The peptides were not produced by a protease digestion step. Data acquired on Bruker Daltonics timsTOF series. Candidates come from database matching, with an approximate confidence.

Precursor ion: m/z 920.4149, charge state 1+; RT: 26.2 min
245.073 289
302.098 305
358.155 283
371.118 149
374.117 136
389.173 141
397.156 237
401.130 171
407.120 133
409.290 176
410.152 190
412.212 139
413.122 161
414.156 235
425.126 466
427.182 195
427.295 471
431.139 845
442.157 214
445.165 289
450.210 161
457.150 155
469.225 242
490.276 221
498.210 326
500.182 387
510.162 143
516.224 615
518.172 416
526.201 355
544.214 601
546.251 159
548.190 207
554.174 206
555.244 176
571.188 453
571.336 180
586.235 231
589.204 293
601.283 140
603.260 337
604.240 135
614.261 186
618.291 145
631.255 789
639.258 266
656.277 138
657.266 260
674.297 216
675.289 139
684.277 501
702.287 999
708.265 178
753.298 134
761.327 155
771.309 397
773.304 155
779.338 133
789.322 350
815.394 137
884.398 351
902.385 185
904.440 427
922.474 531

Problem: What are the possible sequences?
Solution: GEDELSASL
How sure: confident, 99%

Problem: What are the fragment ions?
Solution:
302.098: b3
358.155: int(DEL)
374.117: int(EDE)
413.122: b4-H2O
431.139: b4
490.276: y5
516.224: a5
526.201: b5-H2O
544.214: b5
603.260: a6
631.255: b6
674.297: a7
675.289: a7 isotope
684.277: b7-H2O
702.287: b7
761.327: a8
771.309: b8-H2O
789.322: b8
902.385: p-H2O

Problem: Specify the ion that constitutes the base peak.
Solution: m/z 702.287, ion b7, the first 7 residues (GEDELSA), charge 1+.

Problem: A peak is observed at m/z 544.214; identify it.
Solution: For m/z 544.214, the assignment is b5: the first 5 residues (GEDEL), charge 1+.

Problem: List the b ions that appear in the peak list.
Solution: b3, b4, b5, b6, b7 and b8.

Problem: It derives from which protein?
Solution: Gem-associated protein 5 (GEMIN5, Q8TEQ6), residues 1079 to 1087.